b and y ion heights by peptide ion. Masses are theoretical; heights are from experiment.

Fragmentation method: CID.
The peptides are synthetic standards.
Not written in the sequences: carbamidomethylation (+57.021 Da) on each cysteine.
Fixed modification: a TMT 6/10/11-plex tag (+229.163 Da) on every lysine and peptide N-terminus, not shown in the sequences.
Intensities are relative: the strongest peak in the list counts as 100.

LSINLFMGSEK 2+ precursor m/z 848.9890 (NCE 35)
mass:343.254 intensity:30 annotation:b1
mass:376.276 intensity:45 annotation:y1
mass:430.286 intensity:40 annotation:b2
mass:505.318 intensity:17 annotation:y2
mass:543.370 intensity:26 annotation:b3
mass:592.350 intensity:19 annotation:y3
mass:649.372 intensity:73 annotation:y4
mass:657.413 intensity:68 annotation:b4
mass:677.866 intensity:3 annotation:y10^2+
mass:770.497 intensity:84 annotation:b5
mass:780.412 intensity:100 annotation:y5
mass:917.566 intensity:56 annotation:b6
mass:927.481 intensity:88 annotation:y6
mass:1040.565 intensity:37 annotation:y7
mass:1048.606 intensity:37 annotation:b7
mass:1105.628 intensity:14 annotation:b8
mass:1154.608 intensity:73 annotation:y8
mass:1192.660 intensity:12 annotation:b9
mass:1267.692 intensity:20 annotation:y9
mass:1321.702 intensity:26 annotation:b10
mass:1354.724 intensity:60 annotation:y10

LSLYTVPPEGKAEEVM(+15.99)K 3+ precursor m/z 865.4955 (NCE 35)
mass:343.254 intensity:2 annotation:b1
mass:376.276 intensity:1 annotation:y1
mass:430.286 intensity:2 annotation:b2
mass:543.370 intensity:2 annotation:b3
mass:683.394 intensity:4 annotation:y8^2+
mass:706.434 intensity:3 annotation:b4
mass:807.481 intensity:4 annotation:b5
mass:822.492 intensity:2 annotation:b11^2+
mass:844.968 intensity:100 annotation:y11^2+
mass:894.503 intensity:1 annotation:y12^2+
mass:906.550 intensity:10 annotation:b6
mass:922.532 intensity:2 annotation:b13^2+
mass:945.026 intensity:1 annotation:y13^2+
mass:987.053 intensity:2 annotation:b14^2+
mass:1026.558 intensity:4 annotation:y14^2+
mass:1036.588 intensity:2 annotation:b15^2+
mass:1083.100 intensity:1 annotation:y15^2+
mass:1126.616 intensity:3 annotation:y16^2+
mass:1229.698 intensity:1 annotation:b9
mass:1688.929 intensity:1 annotation:y11

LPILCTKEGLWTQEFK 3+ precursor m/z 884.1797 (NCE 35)
mass:343.254 intensity:20 annotation:b1
mass:376.276 intensity:27 annotation:y1
mass:440.307 intensity:7 annotation:b2
mass:441.250 intensity:2 annotation:y5^2+
mass:523.344 intensity:12 annotation:y2
mass:534.290 intensity:1 annotation:y6^2+
mass:553.391 intensity:5 annotation:b3
mass:590.832 intensity:7 annotation:y7^2+
mass:619.343 intensity:3 annotation:y8^2+
mass:642.909 intensity:8 annotation:b7^2+
mass:652.387 intensity:7 annotation:y3
mass:666.475 intensity:6 annotation:b4
mass:683.864 intensity:3 annotation:y9^2+
mass:707.431 intensity:12 annotation:b8^2+
mass:735.941 intensity:9 annotation:b9^2+
mass:780.445 intensity:9 annotation:y4
mass:792.483 intensity:18 annotation:b10^2+
mass:826.506 intensity:4 annotation:b5
mass:862.493 intensity:42 annotation:y10^2+
mass:913.017 intensity:6 annotation:y11^2+
mass:927.553 intensity:3 annotation:b6
mass:936.047 intensity:7 annotation:b12^2+
mass:993.032 intensity:7 annotation:y12^2+
mass:1000.076 intensity:3 annotation:b13^2+
mass:1049.574 intensity:9 annotation:y13^2+
mass:1064.597 intensity:11 annotation:b14^2+
mass:1067.572 intensity:13 annotation:y6
mass:1106.116 intensity:3 annotation:y14^2+
mass:1138.132 intensity:8 annotation:b15^2+
mass:1154.642 intensity:100 annotation:y15^2+
mass:1180.656 intensity:3 annotation:y7
mass:1237.678 intensity:10 annotation:y8
mass:1366.720 intensity:4 annotation:y9

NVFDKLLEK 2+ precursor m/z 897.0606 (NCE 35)
mass:344.213 intensity:11 annotation:b1
mass:376.276 intensity:27 annotation:y1
mass:443.282 intensity:12 annotation:b2
mass:505.318 intensity:18 annotation:y2
mass:531.821 intensity:3 annotation:b5^2+
mass:544.876 intensity:96 annotation:y5^2+
mass:588.363 intensity:5 annotation:b6^2+
mass:590.350 intensity:8 annotation:b3
mass:602.389 intensity:3 annotation:y6^2+
mass:618.402 intensity:17 annotation:y3
mass:644.905 intensity:8 annotation:b7^2+
mass:675.924 intensity:5 annotation:y7^2+
mass:705.377 intensity:100 annotation:b4
mass:709.426 intensity:23 annotation:b8^2+
mass:725.458 intensity:11 annotation:y8^2+
mass:731.486 intensity:14 annotation:y4
mass:1062.635 intensity:15 annotation:b5
mass:1088.744 intensity:98 annotation:y5
mass:1175.719 intensity:18 annotation:b6
mass:1203.771 intensity:14 annotation:y6
mass:1288.803 intensity:17 annotation:b7
mass:1350.840 intensity:21 annotation:y7
mass:1417.846 intensity:40 annotation:b8
mass:1449.908 intensity:6 annotation:y8

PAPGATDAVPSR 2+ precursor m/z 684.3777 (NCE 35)
mass:327.223 intensity:1 annotation:b1
mass:359.204 intensity:9 annotation:y3
mass:398.260 intensity:33 annotation:b2
mass:458.272 intensity:2 annotation:y4
mass:529.309 intensity:100 annotation:y5
mass:552.334 intensity:2 annotation:b4
mass:623.371 intensity:5 annotation:b5
mass:644.336 intensity:4 annotation:y6
mass:724.419 intensity:3 annotation:b6
mass:745.384 intensity:2 annotation:y7
mass:816.421 intensity:1 annotation:y8
mass:839.446 intensity:83 annotation:b7
mass:873.442 intensity:2 annotation:y9
mass:910.483 intensity:8 annotation:b8
mass:970.495 intensity:43 annotation:y10
mass:1009.552 intensity:26 annotation:b9
mass:1041.532 intensity:4 annotation:y11
mass:1193.636 intensity:4 annotation:b11

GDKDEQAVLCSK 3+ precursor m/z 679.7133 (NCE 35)
mass:287.192 intensity:1 annotation:b1
mass:312.173 intensity:2 annotation:y3^2+
mass:376.276 intensity:8 annotation:y1
mass:380.242 intensity:2 annotation:b3^2+
mass:402.219 intensity:16 annotation:b2
mass:437.755 intensity:67 annotation:b4^2+
mass:463.308 intensity:21 annotation:y2
mass:502.277 intensity:21 annotation:b5^2+
mass:566.306 intensity:38 annotation:b6^2+
mass:601.825 intensity:86 annotation:b7^2+
mass:623.338 intensity:51 annotation:y3
mass:651.359 intensity:100 annotation:b8^2+
mass:707.901 intensity:44 annotation:b9^2+
mass:736.422 intensity:52 annotation:y4
mass:787.916 intensity:14 annotation:b10^2+
mass:818.461 intensity:26 annotation:y10^2+
mass:831.432 intensity:5 annotation:b11^2+
mass:835.491 intensity:20 annotation:y5
mass:874.503 intensity:3 annotation:b4
mass:875.974 intensity:2 annotation:y11^2+
mass:906.528 intensity:11 annotation:y6
mass:1003.546 intensity:1 annotation:b5
mass:1034.587 intensity:6 annotation:y7
mass:1131.605 intensity:2 annotation:b6
mass:1163.629 intensity:16 annotation:y8
mass:1202.642 intensity:3 annotation:b7
mass:1301.710 intensity:3 annotation:b8
mass:1414.794 intensity:2 annotation:b9

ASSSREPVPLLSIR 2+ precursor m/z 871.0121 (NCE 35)
mass:288.203 intensity:3 annotation:y2
mass:301.207 intensity:6 annotation:b1
mass:375.235 intensity:3 annotation:y3
mass:388.239 intensity:5 annotation:b2
mass:447.792 intensity:1 annotation:y8^2+
mass:472.754 intensity:4 annotation:b7^2+
mass:475.271 intensity:6 annotation:b3
mass:488.319 intensity:6 annotation:y4
mass:522.288 intensity:5 annotation:b8^2+
mass:562.303 intensity:8 annotation:b4
mass:570.814 intensity:4 annotation:b9^2+
mass:590.364 intensity:4 annotation:y10^2+
mass:627.356 intensity:20 annotation:b10^2+
mass:633.880 intensity:7 annotation:y11^2+
mass:677.396 intensity:47 annotation:y12^2+
mass:683.898 intensity:28 annotation:b11^2+
mass:698.456 intensity:29 annotation:y6
mass:718.405 intensity:45 annotation:b5
mass:720.912 intensity:9 annotation:y13^2+
mass:727.414 intensity:65 annotation:b12^2+
mass:783.956 intensity:53 annotation:b13^2+
mass:797.524 intensity:21 annotation:y7
mass:847.447 intensity:83 annotation:b6
mass:894.577 intensity:100 annotation:y8
mass:944.500 intensity:4 annotation:b7
mass:1023.620 intensity:34 annotation:y9
mass:1043.568 intensity:22 annotation:b8
mass:1179.721 intensity:3 annotation:y10
mass:1253.705 intensity:9 annotation:b10
mass:1266.753 intensity:3 annotation:y11
mass:1353.785 intensity:2 annotation:y12
mass:1366.789 intensity:12 annotation:b11
mass:1453.821 intensity:11 annotation:b12
mass:1566.905 intensity:47 annotation:b13